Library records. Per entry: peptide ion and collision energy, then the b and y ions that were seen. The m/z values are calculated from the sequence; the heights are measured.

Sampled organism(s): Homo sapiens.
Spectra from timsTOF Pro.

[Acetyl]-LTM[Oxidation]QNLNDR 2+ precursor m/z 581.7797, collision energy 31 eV
404.185: 439 b3
404.189: 422 y3
517.273: 310 y4
631.316: 357 y5
759.371: 336 b6
759.374: 999 y6

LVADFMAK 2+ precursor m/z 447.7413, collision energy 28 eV
218.150: 127 y2
349.190: 322 y3
496.259: 198 y4
611.286: 152 y5
682.323: 999 y6
781.391: 261 y7

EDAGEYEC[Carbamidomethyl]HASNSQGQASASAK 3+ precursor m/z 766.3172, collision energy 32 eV
245.077: 204 b2
463.251: 355 y5
534.288: 284 y6
719.368: 289 y8
752.334: 280 y15^2+
818.302: 466 b15^2+
847.427: 329 y9
898.387: 462 y17^2+
991.419: 999 y19^2+
1026.937: 364 y20^2+
1249.443: 231 b11